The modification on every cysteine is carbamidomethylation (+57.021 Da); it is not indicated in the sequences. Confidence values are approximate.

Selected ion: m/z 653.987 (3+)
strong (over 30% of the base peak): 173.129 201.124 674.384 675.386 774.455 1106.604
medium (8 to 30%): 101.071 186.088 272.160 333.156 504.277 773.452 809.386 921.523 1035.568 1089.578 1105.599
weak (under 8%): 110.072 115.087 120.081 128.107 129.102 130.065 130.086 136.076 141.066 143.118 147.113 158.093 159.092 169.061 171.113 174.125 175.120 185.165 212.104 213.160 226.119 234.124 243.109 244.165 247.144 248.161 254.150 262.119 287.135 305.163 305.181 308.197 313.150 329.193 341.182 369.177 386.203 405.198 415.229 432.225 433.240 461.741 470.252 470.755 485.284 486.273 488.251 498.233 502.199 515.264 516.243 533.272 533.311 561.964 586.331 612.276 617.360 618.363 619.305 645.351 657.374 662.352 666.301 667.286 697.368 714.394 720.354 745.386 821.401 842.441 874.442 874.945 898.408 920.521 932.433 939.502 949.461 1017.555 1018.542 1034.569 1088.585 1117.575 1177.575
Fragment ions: y1 +K (147.113), y5 (504.277), y6 +D (619.305), y7 +T (720.354), y8 +T (821.401), y9 +Q (949.461), y11 +DL (1177.575), b2 +QG (186.088), b3 +T (287.135), b5 +PN (498.233), b8 +WVD (898.408), y1-H2O (129.102), y1-NH3 (130.086), y2-NH3 (201.124), y3-NH3 (272.160), y5-H2O (486.273), y9-NH3 (932.433), b2-NH3 (169.061), b6-H2O (666.301), b6-NH3 (667.286), a1 (101.071), a2 (158.093), int TPN (313.150), int PNWVD (612.276), W immonium (159.092)
Best match: QGTPNWVDLQTTDQSAAK, 0.99
Molecular formula: C83H130N24O31
Calculated mass: 1958.9334 Da
Bonds covered: 11 of 17
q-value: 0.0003
Protein: Putative glyoxylase CFP32 (cfp32, P9WIR3)
Location: 9-26
Order taken from the database: Q1-G2, P4-N5, W6-V7, Q14-A17
Probable second peptide in the scan: TVANFVGLAQGTK, 2+, precursor 653.36. Ions: y2 (248.161), y3 (305.181), b4 (386.203), y4 (433.240), b5 (533.272), y6 (617.360), y7 (674.384), y8 (773.452), y9 (920.521), y10 (1034.569), y11 (1105.599)

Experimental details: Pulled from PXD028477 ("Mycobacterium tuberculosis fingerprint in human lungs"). Organisms in this study: Homo sapiens and Mycobacterium tuberculosis H37Rv. The sample: material: exhaled breath condensate; extract: total protein, trypsin digest. Peptides were produced with trypsin as the protease. Recorded on Q Exactive HF-X.